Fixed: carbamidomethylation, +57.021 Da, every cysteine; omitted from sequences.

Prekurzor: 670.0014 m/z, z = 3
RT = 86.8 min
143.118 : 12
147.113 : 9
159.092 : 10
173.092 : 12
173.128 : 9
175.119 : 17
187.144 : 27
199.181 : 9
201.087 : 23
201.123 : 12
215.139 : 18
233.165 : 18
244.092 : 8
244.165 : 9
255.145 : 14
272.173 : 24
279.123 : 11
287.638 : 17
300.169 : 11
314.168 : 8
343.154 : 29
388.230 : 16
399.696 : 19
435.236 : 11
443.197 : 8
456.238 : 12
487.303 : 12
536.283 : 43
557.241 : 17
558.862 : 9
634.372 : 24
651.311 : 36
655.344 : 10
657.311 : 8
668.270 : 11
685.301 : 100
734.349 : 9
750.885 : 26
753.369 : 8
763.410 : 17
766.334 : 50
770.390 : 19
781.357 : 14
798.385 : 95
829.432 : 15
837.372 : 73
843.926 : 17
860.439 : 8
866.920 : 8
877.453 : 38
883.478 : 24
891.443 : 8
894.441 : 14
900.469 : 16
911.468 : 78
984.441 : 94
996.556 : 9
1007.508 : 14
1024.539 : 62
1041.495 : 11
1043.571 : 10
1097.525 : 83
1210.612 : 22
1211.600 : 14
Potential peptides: {"(carb)-RNENQLIIFADDTYPR": "99%"}
Formula: C87H134N26O29
Calculated monoisotopic mass: 2006.9810 Da
Mass error: +0.7 ppm
Matched intensity: 62%
Species: Homo sapiens
Measured neutral mass: 2006.982 Da
Residues the ladder does not order: R1-E3
Assigned peaks: {"685.301": "b5+", "798.385": "b6+", "984.441": "y8+", "1097.525": "y9+", "911.468": "b7+", "837.372": "y7+", "766.334": "y6+", "536.283": "y4+", "651.311": "y5+", "343.154": "b5++", "272.173": "y2+", "883.478": "a7+", "1210.612": "y10+", "770.390": "a6+", "399.696": "b6++", "175.119": "y1+", "557.241": "b4+", "781.357": "b6-NH3+", "894.441": "b7-NH3+", "255.145": "y2-NH3+", "456.238": "b7++", "435.236": "y3+", "279.123": "b4++", "668.270": "b5-NH3+", "657.311": "a5+", "443.197": "b3+", "244.092": "NE internal"}

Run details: The specimen is from Homo sapiens. The sample: strain: NB4; material: cells; medium: RPMI-1640; method: label-free nanoLC-MS/MS, Q Exactive, Top10 HCD. Digestion was done with trypsin. Precursors were fragmented using HCD.